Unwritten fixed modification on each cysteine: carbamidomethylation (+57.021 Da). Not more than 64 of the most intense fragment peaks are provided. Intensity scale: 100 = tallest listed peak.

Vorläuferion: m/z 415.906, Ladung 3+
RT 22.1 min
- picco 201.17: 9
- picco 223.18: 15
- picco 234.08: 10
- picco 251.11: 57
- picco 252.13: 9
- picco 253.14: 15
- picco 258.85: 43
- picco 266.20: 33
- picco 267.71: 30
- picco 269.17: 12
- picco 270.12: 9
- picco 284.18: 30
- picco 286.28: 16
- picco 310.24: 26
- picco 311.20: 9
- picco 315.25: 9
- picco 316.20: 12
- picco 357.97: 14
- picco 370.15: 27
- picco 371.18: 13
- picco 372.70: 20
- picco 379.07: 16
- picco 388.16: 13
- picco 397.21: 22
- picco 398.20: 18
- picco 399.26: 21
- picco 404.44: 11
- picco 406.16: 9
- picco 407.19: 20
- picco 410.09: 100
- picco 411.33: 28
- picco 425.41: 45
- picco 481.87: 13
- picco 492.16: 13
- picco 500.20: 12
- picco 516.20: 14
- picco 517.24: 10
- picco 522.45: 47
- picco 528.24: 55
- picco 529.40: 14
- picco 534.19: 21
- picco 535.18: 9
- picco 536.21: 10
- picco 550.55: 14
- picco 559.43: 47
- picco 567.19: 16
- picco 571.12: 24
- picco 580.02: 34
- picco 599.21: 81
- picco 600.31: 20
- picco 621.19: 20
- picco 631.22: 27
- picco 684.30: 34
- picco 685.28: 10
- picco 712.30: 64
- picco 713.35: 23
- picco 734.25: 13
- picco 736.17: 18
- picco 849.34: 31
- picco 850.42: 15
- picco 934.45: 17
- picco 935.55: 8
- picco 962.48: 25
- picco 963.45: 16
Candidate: LREEALHLHK [99%]
Modifications: none | Calculated mass: 1244.6990 Da | Explained intensity: 47% | Precursor neutral mass: 1244.696 Da
Assigned peaks:
- picco 201.17: 9 (?)
- picco 223.18: 15 (?)
- picco 234.08: 10 (?)
- picco 251.11: 57 (?)
- picco 252.13: 9 (?)
- picco 253.14: 15 (b2-NH3)
- picco 258.85: 43 (?)
- picco 266.20: 33 (y2-H2O)
- picco 267.71: 30 (y4(2+))
- picco 269.17: 12 (?)
- picco 270.12: 9 (?)
- picco 284.18: 30 (y2)
- picco 286.28: 16 (?)
- picco 310.24: 26 (?)
- picco 311.20: 9 (?)
- picco 315.25: 9 (?)
- picco 316.20: 12 (?)
- picco 357.97: 14 (?)
- picco 370.15: 27 (?)
- picco 371.18: 13 (?)
- picco 372.70: 20 (?)
- picco 379.07: 16 (?)
- picco 388.16: 13 (?)
- picco 397.21: 22 (y3)
- picco 398.20: 18 (?)
- picco 399.26: 21 (b3)
- picco 404.44: 11 (?)
- picco 406.16: 9 (?)
- picco 407.19: 20 (?)
- picco 410.09: 100 (prec-H2O(3+))
- picco 411.33: 28 (?)
- picco 425.41: 45 (b7(2+))
- picco 481.87: 13 (b8(2+))
- picco 492.16: 13 (?)
- picco 500.20: 12 (a4)
- picco 516.20: 14 (y4-H2O)
- picco 517.24: 10 (?)
- picco 522.45: 47 (?)
- picco 528.24: 55 (b4)
- picco 529.40: 14 (b4 13C)
- picco 534.19: 21 (y4)
- picco 535.18: 9 (y4 13C)
- picco 536.21: 10 (?)
- picco 550.55: 14 (?)
- picco 559.43: 47 (?)
- picco 567.19: 16 (?)
- picco 571.12: 24 (?)
- picco 580.02: 34 (?)
- picco 599.21: 81 (b5)
- picco 600.31: 20 (b5 13C)
- picco 621.19: 20 (?)
- picco 631.22: 27 (?)
- picco 684.30: 34 (?)
- picco 685.28: 10 (?)
- picco 712.30: 64 (b6)
- picco 713.35: 23 (b6 13C)
- picco 734.25: 13 (?)
- picco 736.17: 18 (?)
- picco 849.34: 31 (b7)
- picco 850.42: 15 (b7 13C)
- picco 934.45: 17 (?)
- picco 935.55: 8 (?)
- picco 962.48: 25 (b8)
- picco 963.45: 16 (b8 13C)

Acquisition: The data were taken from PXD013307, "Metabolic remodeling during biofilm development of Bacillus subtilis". Species of origin: Bacillus subtilis subsp. subtilis NCIB 3610 = ATCC 6051 = DSM 10. Sample conditions: strain: NCIB 3610; material: pellicle biofilm cells; time: 32 h. Enzymatic digestion was performed using trypsin. Fragmentation method: HCD. The fragment scans are low resolution (about ±0.5 m/z).